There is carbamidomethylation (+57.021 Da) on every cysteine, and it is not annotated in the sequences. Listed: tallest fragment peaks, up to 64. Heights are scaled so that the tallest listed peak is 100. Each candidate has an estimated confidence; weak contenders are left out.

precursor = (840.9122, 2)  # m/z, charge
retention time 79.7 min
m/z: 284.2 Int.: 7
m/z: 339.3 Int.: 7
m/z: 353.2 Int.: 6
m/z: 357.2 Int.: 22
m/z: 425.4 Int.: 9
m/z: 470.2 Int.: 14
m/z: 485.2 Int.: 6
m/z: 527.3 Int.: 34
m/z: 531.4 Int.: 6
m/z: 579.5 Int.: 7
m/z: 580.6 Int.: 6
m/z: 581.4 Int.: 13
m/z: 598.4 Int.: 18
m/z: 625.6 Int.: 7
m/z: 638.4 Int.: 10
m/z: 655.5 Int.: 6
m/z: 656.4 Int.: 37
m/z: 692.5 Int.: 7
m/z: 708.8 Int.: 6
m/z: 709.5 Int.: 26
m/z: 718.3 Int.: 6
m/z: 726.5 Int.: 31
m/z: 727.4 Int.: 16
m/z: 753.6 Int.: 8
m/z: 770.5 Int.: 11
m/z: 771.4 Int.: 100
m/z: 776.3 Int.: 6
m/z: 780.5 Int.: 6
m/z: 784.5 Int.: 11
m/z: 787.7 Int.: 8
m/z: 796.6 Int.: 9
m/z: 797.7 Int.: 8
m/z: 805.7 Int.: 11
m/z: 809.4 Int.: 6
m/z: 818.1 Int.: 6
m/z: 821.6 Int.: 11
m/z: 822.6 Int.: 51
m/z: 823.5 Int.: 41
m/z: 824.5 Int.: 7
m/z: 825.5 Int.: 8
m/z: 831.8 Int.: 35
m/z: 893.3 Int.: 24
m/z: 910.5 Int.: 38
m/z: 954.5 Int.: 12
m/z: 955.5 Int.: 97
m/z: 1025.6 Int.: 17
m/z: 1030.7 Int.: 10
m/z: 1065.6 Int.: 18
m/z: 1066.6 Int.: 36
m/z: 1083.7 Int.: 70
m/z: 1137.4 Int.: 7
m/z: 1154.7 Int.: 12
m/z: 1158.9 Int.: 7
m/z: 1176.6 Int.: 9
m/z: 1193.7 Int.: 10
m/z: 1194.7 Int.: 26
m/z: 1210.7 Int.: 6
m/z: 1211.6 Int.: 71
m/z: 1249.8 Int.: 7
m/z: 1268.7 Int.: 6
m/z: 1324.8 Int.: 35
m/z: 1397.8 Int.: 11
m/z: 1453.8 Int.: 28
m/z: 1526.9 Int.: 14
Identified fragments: 771.4 is y6 | 955.5 is y8 | 1211.6 is y10 | 1083.7 is y9 | 910.5 is b8 | 656.4 is y5 | 1066.6 is y9-NH3 | 1324.8 is y11 | 831.8 is precursor-H2O²⁺ | 527.3 is y4 | 726.5 is b6 | 1453.8 is y12 | 709.5 is b6-NH3 | 357.2 is b3 | 598.4 is b5 | 1065.6 is y9-H2O | 1025.6 is b9 | 727.4 is b6 13C | 470.2 is b4 | 1526.9 is b13 | 581.4 is b5-NH3 | 1154.7 is b10 | 1397.8 is b12 | 784.5 is y13²⁺ | 821.6 is b7-H2O | 638.4 is y5-H2O | 1193.7 is y10-H2O | 825.5 is y7-NH3 | 339.3 is b3-H2O | 284.2 is y2 | 1268.7 is b11
Possible identities:
  INELQQLADENEEK[Label:13C(6)15N(2)], 99%
Calculated monoisotopic mass: 1679.8094 Da
Error: +0.3 ppm
Cleavages seen: 12 of 13
Protein: Protein GrpE (grpE, A6QHC4)
Species: Staphylococcus aureus
Measured neutral mass: 1679.810 Da

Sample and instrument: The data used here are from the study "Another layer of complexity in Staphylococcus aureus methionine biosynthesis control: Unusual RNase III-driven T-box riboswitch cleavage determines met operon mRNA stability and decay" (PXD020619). The sample material stems from Staphylococcus aureus subsp. aureus str. Newman. The protein sample was treated with trypsin for digestion. Fragmentation | CID. Fragments were measured at unit resolution, so match them within 0.5 m/z.